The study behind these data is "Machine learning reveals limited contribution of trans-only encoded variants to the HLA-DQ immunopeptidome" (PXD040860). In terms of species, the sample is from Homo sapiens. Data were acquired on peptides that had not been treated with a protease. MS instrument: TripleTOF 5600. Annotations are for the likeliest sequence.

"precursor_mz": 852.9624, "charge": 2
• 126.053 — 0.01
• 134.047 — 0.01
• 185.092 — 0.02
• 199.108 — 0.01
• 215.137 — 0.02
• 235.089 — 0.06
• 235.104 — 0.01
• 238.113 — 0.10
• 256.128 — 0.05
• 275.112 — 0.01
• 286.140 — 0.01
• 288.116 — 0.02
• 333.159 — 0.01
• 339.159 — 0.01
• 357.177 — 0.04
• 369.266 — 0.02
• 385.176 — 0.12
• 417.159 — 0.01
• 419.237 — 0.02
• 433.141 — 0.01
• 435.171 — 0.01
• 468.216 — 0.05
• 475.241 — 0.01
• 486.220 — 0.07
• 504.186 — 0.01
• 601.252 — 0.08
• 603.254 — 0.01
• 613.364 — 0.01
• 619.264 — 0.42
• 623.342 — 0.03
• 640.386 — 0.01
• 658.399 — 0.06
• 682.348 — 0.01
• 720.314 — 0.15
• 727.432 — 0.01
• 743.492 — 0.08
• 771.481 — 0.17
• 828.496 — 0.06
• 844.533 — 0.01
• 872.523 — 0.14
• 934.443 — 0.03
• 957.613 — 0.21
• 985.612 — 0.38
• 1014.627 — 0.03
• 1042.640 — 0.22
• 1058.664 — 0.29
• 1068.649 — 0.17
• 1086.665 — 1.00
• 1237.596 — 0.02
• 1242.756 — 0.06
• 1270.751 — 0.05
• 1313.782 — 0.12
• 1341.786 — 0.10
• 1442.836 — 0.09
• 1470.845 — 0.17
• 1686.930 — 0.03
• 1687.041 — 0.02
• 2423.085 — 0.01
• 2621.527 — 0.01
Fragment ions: 134.05 [y1], 185.09 [PS internal], 199.11 [TP internal], 215.14 [TI internal], 235.09 [y2], 256.13 [PSA internal], 286.14 [TPS internal], 357.18 [TPSA internal], 369.27 [b3], 385.18 [PSAE internal], 417.16 [y4-H2O], 435.17 [y4], 486.22 [PSAET internal], 601.25 [y6-H2O], 619.26 [y6], 640.39 [b6-H2O], 658.40 [b6], 720.31 [y7], 743.49 [a7], 771.48 [b7], 844.53 [a8], 872.52 [b8], 934.44 [y9], 957.61 [a9], 985.61 [b9], 1058.66 [a10], 1068.65 [b10-H2O], 1086.67 [b10], 1242.76 [a12], 1270.75 [b12], 1313.78 [a13], 1341.79 [b13], 1442.84 [a14], 1470.85 [b14]
Rank 1: IVRSTTITLTPSAETD, 99%
Explained intensity: 85%
Bonds covered: 10 of 15
Protein match: Multiple epidermal growth factor-like domains protein 8 (MEGF8, Q7Z7M0)
Taxon: Homo sapiens